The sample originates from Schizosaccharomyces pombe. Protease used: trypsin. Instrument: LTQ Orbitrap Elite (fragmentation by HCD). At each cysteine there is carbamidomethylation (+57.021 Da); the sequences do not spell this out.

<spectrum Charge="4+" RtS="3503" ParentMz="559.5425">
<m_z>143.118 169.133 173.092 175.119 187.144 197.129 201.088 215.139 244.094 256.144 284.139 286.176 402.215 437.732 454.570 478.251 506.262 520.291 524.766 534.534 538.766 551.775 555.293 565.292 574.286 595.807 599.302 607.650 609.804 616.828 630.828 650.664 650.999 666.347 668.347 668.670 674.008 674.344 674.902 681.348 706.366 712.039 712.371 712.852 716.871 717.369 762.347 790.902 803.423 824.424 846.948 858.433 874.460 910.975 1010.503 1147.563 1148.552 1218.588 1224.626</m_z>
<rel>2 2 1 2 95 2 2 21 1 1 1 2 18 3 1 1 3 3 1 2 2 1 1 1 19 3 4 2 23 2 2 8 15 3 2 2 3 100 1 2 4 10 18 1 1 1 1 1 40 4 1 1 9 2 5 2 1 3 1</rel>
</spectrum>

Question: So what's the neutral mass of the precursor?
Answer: 2234.141 Da, which is the difference m/z − 1.00728 multiplied by 4.

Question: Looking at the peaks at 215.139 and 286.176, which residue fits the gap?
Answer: A residue mass of 71.037, that of alanine (A), matches the observed gap of 71.037.

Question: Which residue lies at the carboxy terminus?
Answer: The residue is arginine (R).

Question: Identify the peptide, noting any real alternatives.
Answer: TLAEQIRPEWHAPWTLMR (confidence 99%)

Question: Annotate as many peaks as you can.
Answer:
* 173.092 = int. AE-CO
* 175.119 = y1
* 187.144 = a2
* 197.129 = b2-H2O
* 201.088 = int. AE
* 215.139 = b2
* 256.144 = int. PW-CO
* 284.139 = int. PW
* 286.176 = b3
* 402.215 = y6 2+
* 437.732 = y7 2+
* 454.570 = b11 3+
* 478.251 = b12 3+
* 506.262 = y8 2+
* 520.291 = y4
* 599.302 = y9 2+
* 607.650 = y14 3+
* 650.664 = y15 3+
* 650.999 = y15 3+ isotope
* 674.344 = y16 3+
* 681.348 = b11 2+
* 706.366 = y5
* 712.039 = y17 3+
* 712.371 = y17 3+ isotope
* 716.871 = b12 2+
* 717.369 = b12 2+ isotope
* 803.423 = y6
* 846.948 = y13 2+
* 858.433 = b14 2+
* 874.460 = y7
* 910.975 = y14 2+
* 1224.626 = b10

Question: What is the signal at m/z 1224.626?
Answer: At m/z 1224.626: b10, corresponding to the first 10 residues (TLAEQIRPEW), charge 1+.

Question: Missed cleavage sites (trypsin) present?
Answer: Missed cleavages: none.

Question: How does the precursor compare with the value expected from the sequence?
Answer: Compared with the calculated m/z (559.5427), the error amounts to -0.4 ppm.

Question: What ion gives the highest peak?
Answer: Peak at m/z 674.344, assigned y16 3+: the last 16 residues (AEQIRPEWHAPWTLMR), charge 3+.